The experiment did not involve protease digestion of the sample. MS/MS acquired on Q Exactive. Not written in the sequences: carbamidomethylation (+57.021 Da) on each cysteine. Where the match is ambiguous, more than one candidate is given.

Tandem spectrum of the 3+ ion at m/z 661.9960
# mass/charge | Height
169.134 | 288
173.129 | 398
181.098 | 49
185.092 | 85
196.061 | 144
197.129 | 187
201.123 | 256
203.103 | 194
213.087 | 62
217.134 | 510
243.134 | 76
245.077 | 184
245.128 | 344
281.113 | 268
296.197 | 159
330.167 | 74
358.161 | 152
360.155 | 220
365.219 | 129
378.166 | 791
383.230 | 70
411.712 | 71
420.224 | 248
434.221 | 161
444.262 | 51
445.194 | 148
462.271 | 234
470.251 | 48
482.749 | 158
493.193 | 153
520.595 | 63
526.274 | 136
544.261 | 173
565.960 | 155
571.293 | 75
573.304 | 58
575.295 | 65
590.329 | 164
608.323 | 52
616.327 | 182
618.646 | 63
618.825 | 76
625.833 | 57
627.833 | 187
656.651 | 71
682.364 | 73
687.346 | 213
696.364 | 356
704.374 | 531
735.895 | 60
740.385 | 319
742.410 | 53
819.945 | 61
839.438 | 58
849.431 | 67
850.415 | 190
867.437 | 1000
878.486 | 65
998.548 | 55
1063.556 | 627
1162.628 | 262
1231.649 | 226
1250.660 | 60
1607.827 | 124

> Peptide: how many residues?
It has 17 residues.

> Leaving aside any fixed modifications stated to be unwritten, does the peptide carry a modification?
No reportable modification.

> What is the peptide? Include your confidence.
  KSFVQNYPVVSIEDPFD	confident, 99%

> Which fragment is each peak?
867.437,b7
378.166,y3
1063.556,b9
704.374,b6
217.134,PF-28 internal
173.129,SI-28 internal
245.128,PF internal
169.134,PV-28 internal
281.113,y2
1162.628,b10
201.123,SI internal
462.271,b4
1231.649,b11-18
360.155,y3-18
687.346,b6-17
850.415,b7-17
197.129,PV internal
245.077,ED internal
616.327,b11-18(2+)
590.329,b5
434.221,b7(2+)
296.197,PVV internal
482.749,b8(2+)
493.193,y4
358.161,IED internal
445.194,SIED internal
185.092,DP-28 internal
243.134,IE internal
330.167,SIE internal
383.230,PVVS internal
849.431,b7-18
213.087,DP internal
839.438,a7
573.304,b5-17
444.262,b4-18